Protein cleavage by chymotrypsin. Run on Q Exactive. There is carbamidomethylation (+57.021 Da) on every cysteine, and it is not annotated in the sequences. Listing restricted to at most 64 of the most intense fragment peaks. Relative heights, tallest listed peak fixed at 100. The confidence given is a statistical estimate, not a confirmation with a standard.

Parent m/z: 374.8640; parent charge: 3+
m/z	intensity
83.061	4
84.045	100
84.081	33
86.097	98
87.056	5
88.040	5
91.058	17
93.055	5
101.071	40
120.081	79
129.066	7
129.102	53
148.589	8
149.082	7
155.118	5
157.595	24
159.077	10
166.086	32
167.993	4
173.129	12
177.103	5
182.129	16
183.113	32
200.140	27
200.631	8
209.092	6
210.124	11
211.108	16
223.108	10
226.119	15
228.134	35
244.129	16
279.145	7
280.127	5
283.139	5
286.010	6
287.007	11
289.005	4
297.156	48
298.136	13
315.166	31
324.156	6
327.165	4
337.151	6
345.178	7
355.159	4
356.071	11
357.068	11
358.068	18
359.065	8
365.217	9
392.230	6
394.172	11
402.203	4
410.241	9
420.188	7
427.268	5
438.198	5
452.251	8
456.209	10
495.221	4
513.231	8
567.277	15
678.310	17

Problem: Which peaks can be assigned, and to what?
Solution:
166.09,y1 +F
223.11,y2 +G
324.16,y3 +T
452.25,y4 +K
567.28,y5 +D
228.13,b2 +QV
315.17,b3 +S
678.31,y6-NH3
210.12,b2-H2O
211.11,b2-NH3
297.16,b3-H2O
410.24,b4-H2O
101.07,a1
200.14,a2
159.08,int(TG)
244.13,int(DK)
327.17,int(DKT-H2O)
345.18,int(DKT)
84.05,imm. Q-NH3
84.08,imm. K-NH3
86.10,imm. L/I
88.04,imm. D
120.08,imm. F

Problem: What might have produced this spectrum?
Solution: QVSLQDKTGF [0.99]

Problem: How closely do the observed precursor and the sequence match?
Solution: Calculated m/z 374.8645 implies an error of -1.3 ppm.

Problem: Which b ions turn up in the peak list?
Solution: b2 and b3.

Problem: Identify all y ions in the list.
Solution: y1, y2, y3, y4 and y5.